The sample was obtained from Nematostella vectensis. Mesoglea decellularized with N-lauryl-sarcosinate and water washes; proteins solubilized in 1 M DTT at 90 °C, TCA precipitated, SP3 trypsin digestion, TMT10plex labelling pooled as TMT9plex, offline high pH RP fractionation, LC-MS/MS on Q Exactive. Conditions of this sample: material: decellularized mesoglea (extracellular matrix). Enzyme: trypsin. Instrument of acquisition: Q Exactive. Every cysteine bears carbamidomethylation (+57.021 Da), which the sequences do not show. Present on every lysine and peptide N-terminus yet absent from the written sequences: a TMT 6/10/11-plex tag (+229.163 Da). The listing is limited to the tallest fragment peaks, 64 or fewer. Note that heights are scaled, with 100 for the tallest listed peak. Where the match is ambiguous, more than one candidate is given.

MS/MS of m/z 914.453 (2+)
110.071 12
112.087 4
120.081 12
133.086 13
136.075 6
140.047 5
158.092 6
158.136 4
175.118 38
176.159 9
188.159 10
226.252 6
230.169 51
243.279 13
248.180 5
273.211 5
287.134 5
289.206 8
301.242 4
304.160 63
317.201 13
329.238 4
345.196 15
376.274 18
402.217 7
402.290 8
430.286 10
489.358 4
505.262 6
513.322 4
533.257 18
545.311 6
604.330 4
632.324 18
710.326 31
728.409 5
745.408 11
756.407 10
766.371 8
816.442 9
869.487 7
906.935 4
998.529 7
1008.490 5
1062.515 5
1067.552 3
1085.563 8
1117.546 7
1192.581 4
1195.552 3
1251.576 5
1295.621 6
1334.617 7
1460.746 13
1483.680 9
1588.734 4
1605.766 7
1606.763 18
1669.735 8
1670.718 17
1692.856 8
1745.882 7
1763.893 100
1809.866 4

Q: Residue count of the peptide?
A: A total of 13 residues.

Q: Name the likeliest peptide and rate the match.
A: SLM(ox)NEIESIFDER [secure]

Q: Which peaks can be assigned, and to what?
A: y(2) 304.160; intact tag 230.169; y(1) 175.118; b(1) 317.201; b(11)-CH4SO 1460.746; imm. F 120.081; b(5)-CH4SO 756.407; b(2) 430.286; b(8)-CH4SO 1085.563; a(2) 402.290; a(1) 289.206; y(6) 766.371; b(7)-CH4SO 998.529; y(11)-CH4SO 1334.617; b(6)-CH4SO 869.487; y(1)-NH3 158.092; b(7) 1062.515; y(2)-NH3 287.134; y(8) 1008.490; y(10) 1251.576; b(3)-CH4SO 513.322; imm. R-NH3 112.087